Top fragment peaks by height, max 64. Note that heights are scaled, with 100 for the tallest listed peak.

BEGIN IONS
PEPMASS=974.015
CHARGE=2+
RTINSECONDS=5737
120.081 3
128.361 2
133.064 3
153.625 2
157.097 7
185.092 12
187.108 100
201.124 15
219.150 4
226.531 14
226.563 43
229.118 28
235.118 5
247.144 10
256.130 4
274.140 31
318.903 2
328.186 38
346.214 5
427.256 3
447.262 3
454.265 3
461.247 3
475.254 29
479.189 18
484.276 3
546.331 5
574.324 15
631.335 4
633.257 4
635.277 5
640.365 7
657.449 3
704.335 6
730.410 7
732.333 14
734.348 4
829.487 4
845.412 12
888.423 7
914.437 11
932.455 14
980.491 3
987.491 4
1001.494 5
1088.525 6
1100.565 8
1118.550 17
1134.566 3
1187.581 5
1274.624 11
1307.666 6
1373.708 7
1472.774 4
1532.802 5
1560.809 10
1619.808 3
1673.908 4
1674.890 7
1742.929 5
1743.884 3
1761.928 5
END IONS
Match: DIVFVVGVPHEDPGVISPA [confident]
PTMs: none
Molecular formula: C90H139N21O27
Calculated mass: 1946.0149 Da
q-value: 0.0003
Source protein: DUF3798 domain-containing protein (CBS1_05965, A0ABX5QSL4)
Protein's organism: Fervidobacterium changbaicum
Peak identities: 187.11 = y(2) | 274.14 = y(3) | 640.37 = y(7) | 1118.55 = y(11) | 1274.62 = y(13) | 1373.71 = y(14) | 1472.77 = y(15) | 229.12 = b(2) | 328.19 = b(3) | 475.25 = b(4) | 574.32 = b(5) | 730.41 = b(7) | 829.49 = b(8) | 1307.67 = b(12) | 1560.81 = b(15) | 1673.91 = b(16) | 256.13 = y(3)-H2O | 1742.93 = b(17)-H2O | 201.12 = a(2) | 447.26 = a(4) | 546.33 = a(5) | 1532.80 = a(15) | 157.10 = int. VG | 185.09 = int. SP | 219.15 = int. VF-CO | 235.12 = int. PH | 247.14 = int. VF | 346.21 = int. VFV | 454.27 = int. PGVIS | 479.19 = int. PHED | 120.08 = immonium F

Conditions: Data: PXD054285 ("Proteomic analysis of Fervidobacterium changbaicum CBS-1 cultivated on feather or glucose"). Taxonomy: Fervidobacterium changbaicum. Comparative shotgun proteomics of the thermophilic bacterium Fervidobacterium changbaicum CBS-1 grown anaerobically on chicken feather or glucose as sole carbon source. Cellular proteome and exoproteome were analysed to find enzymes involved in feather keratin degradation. The proteins underwent trypsin digestion. The mass spectrometer was Orbitrap Exploris 480.